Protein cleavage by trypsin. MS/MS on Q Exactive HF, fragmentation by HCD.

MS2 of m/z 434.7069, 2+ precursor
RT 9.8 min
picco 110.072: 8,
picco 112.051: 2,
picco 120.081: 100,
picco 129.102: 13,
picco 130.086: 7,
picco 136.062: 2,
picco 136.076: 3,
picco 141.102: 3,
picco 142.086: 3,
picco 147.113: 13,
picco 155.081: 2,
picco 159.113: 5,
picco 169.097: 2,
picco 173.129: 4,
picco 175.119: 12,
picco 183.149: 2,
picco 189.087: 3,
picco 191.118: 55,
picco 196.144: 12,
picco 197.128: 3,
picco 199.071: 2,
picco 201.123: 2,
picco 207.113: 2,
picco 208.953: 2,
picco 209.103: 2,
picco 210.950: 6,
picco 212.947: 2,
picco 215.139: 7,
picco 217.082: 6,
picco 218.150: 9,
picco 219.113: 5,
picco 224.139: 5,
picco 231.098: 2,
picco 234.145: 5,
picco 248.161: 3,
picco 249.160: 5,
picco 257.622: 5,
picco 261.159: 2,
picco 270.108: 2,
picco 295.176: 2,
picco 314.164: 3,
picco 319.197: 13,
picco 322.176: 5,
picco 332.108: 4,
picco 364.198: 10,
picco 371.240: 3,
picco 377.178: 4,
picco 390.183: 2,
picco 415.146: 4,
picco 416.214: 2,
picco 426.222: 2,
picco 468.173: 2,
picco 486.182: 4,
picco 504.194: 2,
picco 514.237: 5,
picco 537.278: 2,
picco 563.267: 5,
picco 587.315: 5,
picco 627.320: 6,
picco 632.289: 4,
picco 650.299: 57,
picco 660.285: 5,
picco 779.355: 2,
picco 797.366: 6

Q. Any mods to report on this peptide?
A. Nope.

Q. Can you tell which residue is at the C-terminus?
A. K = lysine.

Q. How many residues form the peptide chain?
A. 8 residues long.

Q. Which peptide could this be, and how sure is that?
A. AFSEDTAK, high

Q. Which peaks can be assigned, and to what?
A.
* 120.081 = imm(F)
* 129.102 = y1-H2O
* 130.086 = y1-NH3
* 147.113 = y1
* 189.087 = int(SE-CO)
* 191.118 = a2
* 199.071 = int(SE-H2O)
* 201.123 = y2-NH3
* 209.103 = y4-NH3(2+)
* 217.082 = int(SE)
* 218.150 = y2
* 219.113 = b2
* 319.197 = y3
* 332.108 = int(SED)
* 390.183 = y7-H2O(2+)
* 416.214 = y4-H2O
* 563.267 = y5
* 632.289 = y6-H2O
* 650.299 = y6
* 779.355 = y7-H2O
* 797.366 = y7

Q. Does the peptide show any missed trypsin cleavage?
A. Missed sites: 0.

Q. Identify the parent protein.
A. Ferredoxin-dependent glutamate synthase 2, chloroplastic (GLU2, Q9T0P4, Arabidopsis thaliana), residues 884 to 891 (shared; other genes: 1).